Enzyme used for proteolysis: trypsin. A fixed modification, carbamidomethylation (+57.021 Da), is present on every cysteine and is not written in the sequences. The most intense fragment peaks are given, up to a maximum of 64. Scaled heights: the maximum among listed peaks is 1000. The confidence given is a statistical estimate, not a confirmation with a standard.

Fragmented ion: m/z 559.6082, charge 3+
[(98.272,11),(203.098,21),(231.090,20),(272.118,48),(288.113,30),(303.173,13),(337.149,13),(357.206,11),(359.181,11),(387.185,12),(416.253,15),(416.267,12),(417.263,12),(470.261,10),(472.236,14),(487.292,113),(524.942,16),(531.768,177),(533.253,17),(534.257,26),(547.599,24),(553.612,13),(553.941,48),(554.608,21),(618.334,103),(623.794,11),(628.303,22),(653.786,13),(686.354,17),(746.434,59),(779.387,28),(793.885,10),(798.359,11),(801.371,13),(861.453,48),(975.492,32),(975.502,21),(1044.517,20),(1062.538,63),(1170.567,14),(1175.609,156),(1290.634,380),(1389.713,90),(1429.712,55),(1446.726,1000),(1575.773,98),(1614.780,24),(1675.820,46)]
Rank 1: TEGVDLSNDKMALQR
Assignment confidence: high, 99%
Modifications: none | Chemical formula: C68H117N21O26S | Calculated mass: 1675.8199 Da | Backbone bonds with an ion: 13 of 14 | Precursor neutral mass: 1675.803 Da
Peak annotations: {"a2": 203.098, "b3": 288.113, "y2": 303.173, "b4": 387.185, "y3": 416.267, "y4-NH3": 470.261, "y4": 487.292, "y9^2": 531.768, "p-H2O^3": 553.612, "p-NH3^3": 553.941, "y5": 618.334, "y12-H2O^2": 686.354, "y6": 746.434, "y14-H2O^2": 779.387, "b8-H2O": 798.359, "y7": 861.453, "y8": 975.502, "y9-H2O": 1044.517, "y9": 1062.538, "y10": 1175.609, "y11": 1290.634, "y12": 1389.713, "y13-NH3": 1429.712, "y13": 1446.726, "y14": 1575.773}